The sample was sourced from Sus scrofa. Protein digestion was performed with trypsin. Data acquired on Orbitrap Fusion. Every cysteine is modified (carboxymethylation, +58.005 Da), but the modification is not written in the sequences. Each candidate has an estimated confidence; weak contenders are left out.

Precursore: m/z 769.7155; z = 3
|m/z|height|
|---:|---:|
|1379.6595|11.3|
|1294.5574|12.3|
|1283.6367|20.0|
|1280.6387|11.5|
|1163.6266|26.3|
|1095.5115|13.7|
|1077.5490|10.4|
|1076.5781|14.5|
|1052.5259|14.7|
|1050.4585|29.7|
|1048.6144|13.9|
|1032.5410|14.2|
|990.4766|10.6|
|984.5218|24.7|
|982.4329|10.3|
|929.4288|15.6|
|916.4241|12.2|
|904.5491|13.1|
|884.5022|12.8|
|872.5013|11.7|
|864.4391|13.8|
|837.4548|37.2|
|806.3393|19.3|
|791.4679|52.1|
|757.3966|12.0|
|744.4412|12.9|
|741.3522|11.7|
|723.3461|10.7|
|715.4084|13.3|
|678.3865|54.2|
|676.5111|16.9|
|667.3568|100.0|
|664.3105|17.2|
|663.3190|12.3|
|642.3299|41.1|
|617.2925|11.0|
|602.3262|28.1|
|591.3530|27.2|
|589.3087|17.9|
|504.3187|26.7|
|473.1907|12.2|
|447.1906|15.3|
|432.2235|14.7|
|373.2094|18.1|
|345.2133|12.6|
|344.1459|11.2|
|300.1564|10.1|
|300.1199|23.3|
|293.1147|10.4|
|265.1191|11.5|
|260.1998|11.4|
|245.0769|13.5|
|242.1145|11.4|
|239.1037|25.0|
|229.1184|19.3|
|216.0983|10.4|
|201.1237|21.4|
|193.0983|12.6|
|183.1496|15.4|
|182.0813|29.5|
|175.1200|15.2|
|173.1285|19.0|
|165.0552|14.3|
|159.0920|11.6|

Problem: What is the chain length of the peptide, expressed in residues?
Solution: Length: 22 residues.

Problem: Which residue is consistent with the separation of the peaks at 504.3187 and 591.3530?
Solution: A residue mass of 87.0320, that of serine (S), matches the observed gap of 87.0343.

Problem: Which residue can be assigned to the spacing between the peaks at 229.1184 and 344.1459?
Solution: Peak-to-peak difference 115.0275; matches aspartate (D), residue mass 115.0269.

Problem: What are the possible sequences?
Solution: VEDEVNSGVSQDGSLLSSPFLK
Conf.: 0.99
Other possibilities: none found

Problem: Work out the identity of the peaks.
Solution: y6 at 678.39; y7 at 791.47; y5 at 591.35; y4 at 504.32; y11 at 1163.63; a2 at 201.12; b2 at 229.12; b9 at 929.43; y10 at 1048.61; y8 at 904.55; b4 at 473.19; y2 at 260.20; b3 at 344.15